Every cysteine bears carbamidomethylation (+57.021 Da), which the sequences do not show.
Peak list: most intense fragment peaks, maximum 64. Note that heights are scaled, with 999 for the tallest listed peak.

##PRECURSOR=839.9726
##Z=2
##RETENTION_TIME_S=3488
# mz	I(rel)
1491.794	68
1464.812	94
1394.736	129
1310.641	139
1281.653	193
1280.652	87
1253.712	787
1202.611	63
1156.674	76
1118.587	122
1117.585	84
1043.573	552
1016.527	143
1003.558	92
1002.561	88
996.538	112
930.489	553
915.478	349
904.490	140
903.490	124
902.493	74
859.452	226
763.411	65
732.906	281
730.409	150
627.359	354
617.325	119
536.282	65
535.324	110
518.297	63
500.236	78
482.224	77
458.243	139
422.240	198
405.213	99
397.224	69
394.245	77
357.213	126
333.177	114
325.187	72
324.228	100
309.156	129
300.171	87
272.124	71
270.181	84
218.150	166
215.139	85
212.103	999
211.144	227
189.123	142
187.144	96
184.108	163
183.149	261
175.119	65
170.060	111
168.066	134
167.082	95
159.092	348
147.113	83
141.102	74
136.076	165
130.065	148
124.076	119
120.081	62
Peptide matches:
1. LTPNPILAELNAVDAK | almost certain, 99%
Modifications: none
Monoisotopic mass: 1677.9301 Da
Precursor mass error: +0.3 ppm
From protein: Photosystem II extrinsic protein U (psbU, Q55332)
Organism: Synechocystis sp.
Termini: one end was not made by the enzyme
Labelled peaks:
  147.113 y_1
  218.150 y_2
  333.177 y_3
  617.325 y_6
  730.409 y_7
  859.452 y_8
  930.489 y_9
  1043.573 y_10
  1253.712 y_12
  627.359 y_12²⁺
  1464.812 y_14
  732.906 y_14²⁺
  215.139 b_2
  187.144 a_2
  309.156 int PNP
  324.228 int PIL
  325.187 int NPI
  422.240 int PNPI
  535.324 int PNPIL

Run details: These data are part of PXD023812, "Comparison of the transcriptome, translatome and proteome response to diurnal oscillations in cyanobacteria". Species of origin: Synechocystis sp. PCC 6803 substr. GT-I. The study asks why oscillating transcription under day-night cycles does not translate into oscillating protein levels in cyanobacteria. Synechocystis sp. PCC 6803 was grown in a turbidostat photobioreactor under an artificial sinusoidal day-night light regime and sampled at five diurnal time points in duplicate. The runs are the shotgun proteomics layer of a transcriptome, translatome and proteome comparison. The sample: strain: PCC 6803 substrain GT-I; material: cells; medium: BG-11; setting: turbidostat photobioreactor, artificial day-night light regime, 7% CO2. Protein cleavage by trypsin. Spectra were acquired by HCD fragmentation; the instrument was Q Exactive HF.